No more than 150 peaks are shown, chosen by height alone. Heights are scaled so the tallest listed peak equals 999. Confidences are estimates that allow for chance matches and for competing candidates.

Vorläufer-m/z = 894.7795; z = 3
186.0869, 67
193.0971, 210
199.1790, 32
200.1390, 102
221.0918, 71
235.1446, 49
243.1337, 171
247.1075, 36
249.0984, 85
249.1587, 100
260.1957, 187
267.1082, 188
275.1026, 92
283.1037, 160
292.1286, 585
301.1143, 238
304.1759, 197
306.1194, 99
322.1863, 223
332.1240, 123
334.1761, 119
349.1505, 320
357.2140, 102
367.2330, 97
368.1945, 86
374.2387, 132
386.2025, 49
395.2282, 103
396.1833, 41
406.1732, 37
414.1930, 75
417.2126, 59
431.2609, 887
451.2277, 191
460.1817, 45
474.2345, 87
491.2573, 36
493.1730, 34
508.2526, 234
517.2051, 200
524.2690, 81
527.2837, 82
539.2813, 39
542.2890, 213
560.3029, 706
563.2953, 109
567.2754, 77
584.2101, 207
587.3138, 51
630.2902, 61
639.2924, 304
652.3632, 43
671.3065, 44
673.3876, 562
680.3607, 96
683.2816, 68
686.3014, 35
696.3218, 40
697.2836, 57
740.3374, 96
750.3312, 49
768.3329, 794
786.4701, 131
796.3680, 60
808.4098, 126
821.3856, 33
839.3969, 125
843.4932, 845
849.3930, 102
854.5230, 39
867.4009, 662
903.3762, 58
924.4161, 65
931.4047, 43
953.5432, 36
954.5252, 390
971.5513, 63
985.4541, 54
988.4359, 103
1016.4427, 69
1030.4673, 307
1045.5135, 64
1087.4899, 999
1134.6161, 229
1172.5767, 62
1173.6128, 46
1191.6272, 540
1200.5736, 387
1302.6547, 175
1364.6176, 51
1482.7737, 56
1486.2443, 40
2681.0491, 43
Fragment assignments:
* 260.1957 = y2 +IK
* 374.2387 = y3 +N
* 431.2609 = y4 +G
* 560.3029 = y5 +E
* 673.3876 = y6 +I
* 786.4701 = y7 +L
* 843.4932 = y8 +G
* 971.5513 = y9 +Q
* 1134.6161 = y10 +Y
* 1191.6272 = y11 +G
* 1482.7737 = y13 +YQ
* 322.1863 = b3 +AIH
* 451.2277 = b4 +E
* 508.2526 = b5 +G
* 639.2924 = b6 +M
* 768.3329 = b7 +E
* 867.4009 = b8 +V
* 1030.4673 = b9 +Y
* 1087.4899 = b10 +G
* 1200.5736 = b11 +I
* 357.2140 = y3-NH3
* 542.2890 = y5-H2O
* 953.5432 = y9-H2O
* 954.5252 = y9-NH3
* 1173.6128 = y11-H2O
* 587.3138 = y11-H2O 2+
* 1302.6547 = y12-NH3
* 304.1759 = b3-H2O
* 750.3312 = b7-H2O
* 849.3930 = b8-H2O
* 740.3374 = a7
* 1172.5767 = a11
* 186.0869 = internal QG
* 193.0971 = internal YG-CO
* 221.0918 = internal YG
* 243.1337 = internal IE
* 249.0984 = internal HE-H2O
* 267.1082 = internal HE
* 283.1037 = internal EGN-H2O
* 292.1286 = internal YQ
* 301.1143 = internal EGN
* 334.1761 = internal YGI
* 349.1505 = internal YQG
* 406.1732 = internal GYQG
Proposed peptide: AIHEGMEVYGIYQGYQGLIEGNIK, 99%
PTMs: none | Chemical formula: C121H184N30O37S | Error: +0.3 ppm | Matched intensity: 77% | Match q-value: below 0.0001 | Source protein: ATP-dependent 6-phosphofructokinase (pfkA, A0A0B6AL25) | Species: Priestia megaterium | Precursor neutral mass: 2681.317 Da | Order not shown by the fragments: A1-H3, Y12-Q13, I23-K24

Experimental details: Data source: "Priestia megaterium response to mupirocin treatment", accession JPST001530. Species: Priestia megaterium NBRC 15308 = ATCC 14581. Conditions of this sample: strain: NBRC 15308 (ATCC 14581). Protease used: trypsin. The instrument was Q Exactive.